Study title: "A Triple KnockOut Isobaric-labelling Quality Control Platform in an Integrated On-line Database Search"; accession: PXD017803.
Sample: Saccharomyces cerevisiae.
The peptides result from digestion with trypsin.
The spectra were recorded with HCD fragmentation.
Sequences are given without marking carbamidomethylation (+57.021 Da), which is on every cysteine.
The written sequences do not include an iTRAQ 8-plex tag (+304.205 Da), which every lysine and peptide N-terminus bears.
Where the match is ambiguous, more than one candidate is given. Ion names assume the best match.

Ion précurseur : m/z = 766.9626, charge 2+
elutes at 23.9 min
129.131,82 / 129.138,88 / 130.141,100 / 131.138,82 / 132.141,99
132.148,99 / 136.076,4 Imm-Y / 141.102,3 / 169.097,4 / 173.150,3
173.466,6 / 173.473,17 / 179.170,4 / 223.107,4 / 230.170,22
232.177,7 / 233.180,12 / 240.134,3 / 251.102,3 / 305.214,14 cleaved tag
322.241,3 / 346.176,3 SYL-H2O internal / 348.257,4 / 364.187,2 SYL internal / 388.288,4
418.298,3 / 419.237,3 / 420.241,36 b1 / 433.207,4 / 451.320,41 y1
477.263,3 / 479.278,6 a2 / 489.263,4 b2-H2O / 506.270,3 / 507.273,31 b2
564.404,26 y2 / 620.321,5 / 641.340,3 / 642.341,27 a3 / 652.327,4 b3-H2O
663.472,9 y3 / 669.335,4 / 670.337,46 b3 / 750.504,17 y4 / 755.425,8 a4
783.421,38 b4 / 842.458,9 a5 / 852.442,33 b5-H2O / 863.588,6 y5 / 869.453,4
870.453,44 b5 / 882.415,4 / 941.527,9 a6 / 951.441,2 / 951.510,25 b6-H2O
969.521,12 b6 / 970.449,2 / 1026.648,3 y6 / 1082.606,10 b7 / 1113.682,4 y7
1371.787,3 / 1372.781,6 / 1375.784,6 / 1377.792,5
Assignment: DSYLSVIK
Estimated confidence: 0.99
Explained intensity: 40% | Bond coverage: 7 of 7 | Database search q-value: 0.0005 | Organism: Saccharomyces cerevisiae | Order taken from the database: none